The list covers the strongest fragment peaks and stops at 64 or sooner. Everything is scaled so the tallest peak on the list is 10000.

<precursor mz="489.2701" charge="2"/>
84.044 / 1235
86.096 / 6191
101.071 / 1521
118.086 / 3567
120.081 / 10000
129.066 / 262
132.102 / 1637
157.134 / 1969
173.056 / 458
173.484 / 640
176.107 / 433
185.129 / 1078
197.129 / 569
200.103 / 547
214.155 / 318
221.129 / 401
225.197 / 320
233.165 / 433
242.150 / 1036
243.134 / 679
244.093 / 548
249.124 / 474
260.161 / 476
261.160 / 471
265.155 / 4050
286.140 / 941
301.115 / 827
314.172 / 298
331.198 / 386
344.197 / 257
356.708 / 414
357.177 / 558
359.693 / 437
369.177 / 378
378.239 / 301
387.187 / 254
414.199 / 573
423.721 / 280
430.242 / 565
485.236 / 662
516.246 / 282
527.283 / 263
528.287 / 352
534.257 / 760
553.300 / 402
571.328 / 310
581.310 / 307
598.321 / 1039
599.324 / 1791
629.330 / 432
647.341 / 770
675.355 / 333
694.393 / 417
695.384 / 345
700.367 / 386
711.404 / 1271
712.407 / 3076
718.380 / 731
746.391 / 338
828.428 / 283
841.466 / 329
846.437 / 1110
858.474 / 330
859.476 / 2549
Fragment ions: 132.102 y1 | 260.161 y2 | 331.198 y3 | 249.124 b2 | 534.257 b5 | 647.341 b6 | 718.380 b7 | 846.437 b8 | 242.150 y2-H2O | 243.134 y2-NH3 | 314.172 y3-NH3 | 598.321 y6-H2O | 711.404 y7-H2O | 344.197 b3-H2O | 516.246 b5-H2O | 629.330 b6-H2O | 700.367 b7-H2O | 828.428 b8-H2O | 221.129 a2 | 157.134 int IA-CO | 173.056 int GD | 185.129 int IA | 200.103 int AQ | 286.140 int LGD | 357.177 int GDIA | 387.187 int TLGD | 84.044 imm Q-NH3 | 86.096 imm L/I | 101.071 imm Q | 120.081 imm F
Interpretation: FTLGDIAQL
How sure: firm
Other possibilities: none
Modified residues: none
Calculated mass: 976.5229 Da
Precursor mass error: +2.8 ppm
Share of listed intensity explained: 58%
Backbone bonds with an ion: 5 of 8
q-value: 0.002
Species: Homo sapiens
Precursor neutral mass: 976.526 Da
Stretches of unproven order: F1-T2, L3-D5

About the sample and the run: The material is from Homo sapiens. No protease digestion was performed before the peptides were measured. Mass spectrometer: Orbitrap Fusion. Fragmentation method: HCD.